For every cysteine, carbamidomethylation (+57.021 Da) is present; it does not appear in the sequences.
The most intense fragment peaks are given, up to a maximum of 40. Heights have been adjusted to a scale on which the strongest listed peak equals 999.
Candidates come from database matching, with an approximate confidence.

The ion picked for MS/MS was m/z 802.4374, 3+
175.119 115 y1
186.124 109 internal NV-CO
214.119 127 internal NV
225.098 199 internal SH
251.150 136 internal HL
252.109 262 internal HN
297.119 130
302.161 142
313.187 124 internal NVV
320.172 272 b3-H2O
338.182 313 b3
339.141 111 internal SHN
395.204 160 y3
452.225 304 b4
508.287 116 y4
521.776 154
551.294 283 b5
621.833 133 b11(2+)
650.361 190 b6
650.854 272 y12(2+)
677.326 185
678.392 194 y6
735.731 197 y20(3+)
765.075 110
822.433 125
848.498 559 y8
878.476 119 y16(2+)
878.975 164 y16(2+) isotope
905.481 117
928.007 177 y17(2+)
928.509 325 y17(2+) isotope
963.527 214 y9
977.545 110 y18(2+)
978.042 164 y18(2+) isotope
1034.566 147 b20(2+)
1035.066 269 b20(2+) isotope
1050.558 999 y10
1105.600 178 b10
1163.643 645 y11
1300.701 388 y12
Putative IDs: {"LSHNVVIENVHLSDGLAVLGYR": "99%"}
Monoisotopic mass: 2404.2863 Da | Precursor error: +1.7 ppm | Matched intensity: 89% | Bonds covered: 15 of 21 | Stretches of unproven order: L1-S2, I7-V10, G15-L16, A17-V18

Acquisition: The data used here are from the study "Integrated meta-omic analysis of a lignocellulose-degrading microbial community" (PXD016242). Experimental condition: organism: SEM1b microbial consortium (Ruminiclostridium thermocellum, Coprothermobacter proteolyticus, Methanothermobacter thermautotrophicus and others); material: cells from culture; medium: spruce cellulose medium; time: 13 h. Proteolytic enzyme: trypsin. Spectra were recorded on Q Exactive using HCD fragmentation.